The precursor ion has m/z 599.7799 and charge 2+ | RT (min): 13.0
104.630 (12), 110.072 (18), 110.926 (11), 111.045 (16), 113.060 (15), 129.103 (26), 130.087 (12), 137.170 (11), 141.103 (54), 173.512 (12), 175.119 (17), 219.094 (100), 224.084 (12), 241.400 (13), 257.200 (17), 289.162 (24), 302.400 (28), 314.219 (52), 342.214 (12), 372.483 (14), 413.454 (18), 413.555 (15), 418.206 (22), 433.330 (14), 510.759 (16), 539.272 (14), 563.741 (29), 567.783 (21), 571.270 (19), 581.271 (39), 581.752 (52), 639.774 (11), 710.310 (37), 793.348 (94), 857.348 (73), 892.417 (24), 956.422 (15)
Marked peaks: 175.119 -> y1 +R, 289.162 -> y2 +N, 418.206 -> y3 +E, 581.271 -> y4 +Y, 710.310 -> y5 +E, 857.348 -> y6 +M[+15.9949], 956.422 -> y7 +V, 342.214 -> b2 +K[+114.0429]V, 793.348 -> y6-CH4SO, 892.417 -> y7-CH4SO, 314.219 -> a2, 567.783 -> precursor-CH4SO 2+
Best candidate: K[+114.0429]VM[+15.9949]EYENR (0.99)
Mods: a diglycine remnant of ubiquitin on K1 and oxidation on M3; Protein's organism: Homo sapiens

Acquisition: The material is from Homo sapiens. Sample conditions: strain: U2OS; material: cells; treatment: MG132 (proteasome inhibitor); dose: 10 µM; time: 4 h; medium: DMEM with 10% fetal bovine serum; extract: diGly (K-ε-GG) antibody enrichment; fraction: pool P1. The protease used was trypsin. These are HCD spectra acquired on Q Exactive.